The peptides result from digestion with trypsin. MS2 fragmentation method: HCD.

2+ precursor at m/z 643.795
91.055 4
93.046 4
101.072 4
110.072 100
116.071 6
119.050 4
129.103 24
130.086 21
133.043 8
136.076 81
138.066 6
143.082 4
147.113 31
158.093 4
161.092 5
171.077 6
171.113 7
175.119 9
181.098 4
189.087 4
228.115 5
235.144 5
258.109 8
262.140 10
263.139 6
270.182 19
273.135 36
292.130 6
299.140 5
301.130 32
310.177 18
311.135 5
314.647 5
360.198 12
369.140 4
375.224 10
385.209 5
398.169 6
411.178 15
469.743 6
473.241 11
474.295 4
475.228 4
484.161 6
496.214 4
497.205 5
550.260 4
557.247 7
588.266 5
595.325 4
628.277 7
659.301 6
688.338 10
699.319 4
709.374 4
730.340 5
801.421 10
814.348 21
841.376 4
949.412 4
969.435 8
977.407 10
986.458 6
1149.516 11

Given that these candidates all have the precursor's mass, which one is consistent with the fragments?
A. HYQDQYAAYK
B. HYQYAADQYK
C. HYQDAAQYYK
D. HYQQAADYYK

Best fit: D

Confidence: confident
Annotated peaks: Imm-Q 101.072 | Imm-H 110.072 | y1-H2O 129.103 | y1-NH3 130.086 | Imm-Y 136.076 | AA internal 143.082 | y1 147.113 | AAD internal 258.109 | a2 273.135 | YQ internal 292.130 | b2 301.130 | y2 310.177 | b5^2 314.647 | b3-H2O 411.178 | y3 473.241 | b4 557.247 | y4 588.266 | b5 628.277 | y5 659.301 | b6 699.319 | y6 730.340 | b7 814.348 | y7-NH3 841.376 | a8 949.412 | y8-NH3 969.435 | b8 977.407 | y8 986.458 | y9 1149.516